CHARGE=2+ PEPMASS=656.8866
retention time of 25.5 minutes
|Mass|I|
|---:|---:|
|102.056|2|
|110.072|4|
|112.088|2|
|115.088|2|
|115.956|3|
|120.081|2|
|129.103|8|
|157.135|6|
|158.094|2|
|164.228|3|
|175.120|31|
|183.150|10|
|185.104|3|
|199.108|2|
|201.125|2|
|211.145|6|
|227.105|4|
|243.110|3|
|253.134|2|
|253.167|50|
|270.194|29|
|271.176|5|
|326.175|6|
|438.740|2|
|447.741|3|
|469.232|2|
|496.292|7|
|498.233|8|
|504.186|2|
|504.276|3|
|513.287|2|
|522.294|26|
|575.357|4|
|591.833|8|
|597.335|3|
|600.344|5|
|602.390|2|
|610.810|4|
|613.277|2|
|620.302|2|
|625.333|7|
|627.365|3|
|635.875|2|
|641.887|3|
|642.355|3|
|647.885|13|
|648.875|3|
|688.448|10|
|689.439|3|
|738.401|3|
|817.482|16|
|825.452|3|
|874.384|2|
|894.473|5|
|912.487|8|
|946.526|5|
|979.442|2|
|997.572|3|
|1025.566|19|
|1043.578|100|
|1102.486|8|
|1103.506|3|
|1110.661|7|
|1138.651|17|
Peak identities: imm(E) 102.056; imm(R-NH3) 112.088; y1-NH3 158.094; y1 175.120; internal PE-CO 199.108; internal IS 201.125; internal PE 227.105; b2-NH3 253.167; b2 270.194; y2-NH3 271.176; b8-H2O(2+) 447.741; internal PEEI 469.232; b4 496.292; b9(2+) 513.287; y9(2+) 522.294; y5 575.357; y10-NH3(2+) 591.833; a5 597.335; y10(2+) 600.344; b5 625.333; precursor-H2O(2+) 647.885; y7 817.482; b7 825.452; b8-H2O 894.473; b8 912.487; y8 946.526; a9 997.572; b9 1025.566; y9 1043.578; a10 1110.661; b10 1138.651
Possible identities:
* LRPEEISSIIR, probability 99%
Modifications: none
Calculated monoisotopic mass: 1311.7510 Da
Share of listed intensity explained: 75%
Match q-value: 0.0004
Protein: ATP synthase subunit alpha (atpA, A0A6N7IV09)
Location: 3-13
Precursor neutral mass: 1311.759 Da
Peptide ends: one end was not made by the enzyme

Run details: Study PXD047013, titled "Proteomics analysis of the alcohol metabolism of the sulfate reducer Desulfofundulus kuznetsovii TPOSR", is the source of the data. Material from Desulfofundulus sp. TPOSR was analysed. Digestion protease: trypsin. Instrument: Orbitrap Exploris 480 (fragmentation by HCD).